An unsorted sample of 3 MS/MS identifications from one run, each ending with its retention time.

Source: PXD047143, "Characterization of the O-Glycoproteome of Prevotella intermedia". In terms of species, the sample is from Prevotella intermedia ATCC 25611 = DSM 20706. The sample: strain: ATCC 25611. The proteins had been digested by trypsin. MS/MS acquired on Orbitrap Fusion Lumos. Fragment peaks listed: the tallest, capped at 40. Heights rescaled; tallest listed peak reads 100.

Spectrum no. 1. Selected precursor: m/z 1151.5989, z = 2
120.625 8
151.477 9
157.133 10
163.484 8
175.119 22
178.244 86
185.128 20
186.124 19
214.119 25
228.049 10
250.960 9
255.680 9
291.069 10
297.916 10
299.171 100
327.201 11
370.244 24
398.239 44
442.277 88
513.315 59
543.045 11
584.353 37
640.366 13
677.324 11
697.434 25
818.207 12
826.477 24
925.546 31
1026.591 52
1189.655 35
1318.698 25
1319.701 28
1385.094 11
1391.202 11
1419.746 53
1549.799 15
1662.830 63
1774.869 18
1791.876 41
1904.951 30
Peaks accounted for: {"y1 +R": 175.119, "y4 +PGL": 442.277, "y5 +A": 513.315, "y6 +A": 584.353, "y7 +L": 697.434, "y8 +E": 826.477, "y9 +V": 925.546, "y10 +T": 1026.591, "y11 +Y": 1189.655, "y12 +E": 1318.698, "y13 +T": 1419.746, "y15 +NE": 1662.830, "y16 +E": 1791.876, "y17 +L": 1904.951, "b2 +AI": 185.128, "b3 +N": 299.171, "b4 +V": 398.239, "b6 +LE": 640.366, "a2": 157.133, "a4": 370.244, "internal NV-CO": 186.124, "internal NV": 214.119, "internal INV": 327.201, "y12 isotope": 1319.701}
Putative IDs:
  AINVLENETEYTVELAAPGLR (99%)
RT: 52.8 min

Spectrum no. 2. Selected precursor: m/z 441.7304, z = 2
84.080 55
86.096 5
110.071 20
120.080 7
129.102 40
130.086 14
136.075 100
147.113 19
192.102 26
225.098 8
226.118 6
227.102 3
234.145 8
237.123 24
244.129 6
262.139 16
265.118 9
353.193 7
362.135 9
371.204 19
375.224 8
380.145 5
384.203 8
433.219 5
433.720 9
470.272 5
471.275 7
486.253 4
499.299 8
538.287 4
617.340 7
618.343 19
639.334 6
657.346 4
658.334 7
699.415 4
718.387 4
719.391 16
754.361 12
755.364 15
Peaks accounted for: {"y1 +K": 147.113, "y2 +D": 262.139, "y3 +L": 375.224, "y4 +Y": 538.287, "y5 +T": 639.334, "y6 +D": 754.361, "b2 +KD": 244.129, "y1-H2O": 129.102, "y1-NH3": 130.086, "b2-H2O": 226.118, "b2-NH3": 227.102, "precursor-NH3 2+": 433.219, "internal DTY-H2O": 362.135, "internal DTY": 380.145, "Imm-K-NH3": 84.080, "Imm-L/I": 86.096, "Imm-Y": 136.075}
Putative IDs:
  KDTYLDK (99%)
Probable second peptide in the scan: YTFVHSK (2+), giving y2 234.145, b2 265.118, y3 371.204, y4 470.272, y5 617.340, y6 718.387
RT: 22.2 min

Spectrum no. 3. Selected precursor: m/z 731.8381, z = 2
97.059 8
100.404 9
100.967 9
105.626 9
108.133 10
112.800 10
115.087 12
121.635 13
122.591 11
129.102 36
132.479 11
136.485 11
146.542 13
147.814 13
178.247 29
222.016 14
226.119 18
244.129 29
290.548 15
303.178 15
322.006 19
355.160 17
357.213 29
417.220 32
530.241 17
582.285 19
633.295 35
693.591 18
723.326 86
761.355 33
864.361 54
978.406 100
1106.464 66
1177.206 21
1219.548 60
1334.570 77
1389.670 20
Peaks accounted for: {"y2 +QR": 303.178, "y3 +N": 417.220, "y5 +SE": 633.295, "y6 +Q": 761.355, "y7 +C": 864.361, "y8 +N": 978.406, "y9 +Q": 1106.464, "y10 +L": 1219.548, "y11 +D": 1334.570, "b2 +KD": 244.129, "b3 +L": 357.213, "b2-H2O": 226.119, "b5-NH3": 582.285, "precursor-NH3 2+": 723.326}
Putative IDs:
  KDLQNCQSENQR (99%)
RT: 17.9 min